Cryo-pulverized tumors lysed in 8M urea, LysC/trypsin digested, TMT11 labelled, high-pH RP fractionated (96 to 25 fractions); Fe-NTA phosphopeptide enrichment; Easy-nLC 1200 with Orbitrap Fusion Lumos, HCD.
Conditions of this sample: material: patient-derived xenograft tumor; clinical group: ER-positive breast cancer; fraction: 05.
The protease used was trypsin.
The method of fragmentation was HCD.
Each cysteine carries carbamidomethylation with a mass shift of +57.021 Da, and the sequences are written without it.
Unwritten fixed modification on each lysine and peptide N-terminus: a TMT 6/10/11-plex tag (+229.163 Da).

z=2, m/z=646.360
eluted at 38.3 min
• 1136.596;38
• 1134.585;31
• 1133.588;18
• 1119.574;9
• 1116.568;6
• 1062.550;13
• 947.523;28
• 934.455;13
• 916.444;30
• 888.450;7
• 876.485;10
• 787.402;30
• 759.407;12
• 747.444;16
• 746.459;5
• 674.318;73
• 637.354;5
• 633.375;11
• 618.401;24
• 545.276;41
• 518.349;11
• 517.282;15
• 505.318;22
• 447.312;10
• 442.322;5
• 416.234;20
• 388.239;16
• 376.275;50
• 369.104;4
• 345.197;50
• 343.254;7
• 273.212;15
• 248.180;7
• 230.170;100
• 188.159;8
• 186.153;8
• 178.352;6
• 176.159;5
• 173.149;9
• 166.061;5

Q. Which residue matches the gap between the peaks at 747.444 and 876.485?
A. Observed difference: 129.041. Matching residue: glutamate (E). Residue mass: 129.043.

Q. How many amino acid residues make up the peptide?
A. Residues: 7.

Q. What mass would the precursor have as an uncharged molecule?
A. Take the m/z, subtract 1.00728, multiply what remains by 2, and you get 1290.705 Da.

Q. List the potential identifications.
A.
* DAEELEK | 99%

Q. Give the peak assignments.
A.
tag ion 230.170
b1 345.197
y1 376.275
a2 388.239
b2 416.234
y2 505.318
a3 517.282
b3 545.276
y3 618.401
parent-H2O^2 637.354
b4 674.318
y4 747.444
a5 759.407
b5 787.402
y5 876.485
a6 888.450
b6 916.444
y6 947.523

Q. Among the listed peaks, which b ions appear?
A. b1, b2, b3, b4, b5 and b6.

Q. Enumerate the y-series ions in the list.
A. y1, y2, y3, y4, y5 and y6.

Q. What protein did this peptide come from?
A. Spectrin alpha chain, non-erythrocytic 1 (SPTAN1, Q13813, Homo sapiens), residues 52 to 58 (other genes whose proteins hold it: 1).